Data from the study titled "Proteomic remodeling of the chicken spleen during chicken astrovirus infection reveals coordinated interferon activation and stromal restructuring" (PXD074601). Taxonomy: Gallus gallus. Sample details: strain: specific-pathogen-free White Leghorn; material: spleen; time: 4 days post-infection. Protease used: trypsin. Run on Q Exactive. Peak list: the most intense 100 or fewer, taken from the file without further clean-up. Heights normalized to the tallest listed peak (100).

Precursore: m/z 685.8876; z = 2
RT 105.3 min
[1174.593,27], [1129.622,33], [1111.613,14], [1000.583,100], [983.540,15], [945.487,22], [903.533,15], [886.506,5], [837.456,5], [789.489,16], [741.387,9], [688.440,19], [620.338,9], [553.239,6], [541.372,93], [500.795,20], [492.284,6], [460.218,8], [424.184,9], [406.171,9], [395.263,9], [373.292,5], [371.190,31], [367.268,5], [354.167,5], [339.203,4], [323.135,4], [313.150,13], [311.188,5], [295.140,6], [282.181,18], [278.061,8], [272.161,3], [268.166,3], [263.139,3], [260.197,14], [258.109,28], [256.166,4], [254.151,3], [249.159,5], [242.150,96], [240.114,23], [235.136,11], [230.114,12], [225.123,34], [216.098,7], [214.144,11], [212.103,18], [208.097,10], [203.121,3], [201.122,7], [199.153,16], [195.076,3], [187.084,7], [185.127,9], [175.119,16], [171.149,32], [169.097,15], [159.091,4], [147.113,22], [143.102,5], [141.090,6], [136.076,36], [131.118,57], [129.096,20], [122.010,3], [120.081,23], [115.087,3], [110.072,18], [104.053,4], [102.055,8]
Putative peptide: IQEPNTFPALLK, confident, 99%
Mods: none; Calculated monoisotopic mass: 1369.7606 Da; Intensity explained: 61%; Cleavages seen: 8 of 11; Source protein: N-acetylglucosamine-6-sulfatase (GNS, F1NI04); Position in protein: 110-121; Taxon: Gallus gallus; Neutral mass: 1369.761 Da; Residues the ladder does not order: I1-Q2, P8-L10
Fragment matches: 147.113 is y1 | 260.197 is y2 | 541.372 is y5 | 688.440 is y6 | 789.489 is y7 | 903.533 is y8 | 1000.583 is y9 | 500.795 is y9^2 | 1129.622 is y10 | 242.150 is b2 | 371.190 is b3 | 886.506 is y8-NH3 | 492.284 is y9-NH3^2 | 1111.613 is y10-H2O | 620.338 is y11-H2O^2 | 225.123 is b2-NH3 | 354.167 is b3-NH3 | 169.097 is int(PA) | 185.127 is int(AL) | 212.103 is int(PN) | 216.098 is int(NT) | 230.114 is int(QE-CO) | 258.109 is int(QE) | 282.181 is int(PAL) | 295.140 is int(PNT-H2O) | 313.150 is int(PNT) | 395.263 is int(PALL) | 460.218 is int(PNTF) | 102.055 is Imm-E | 120.081 is Imm-F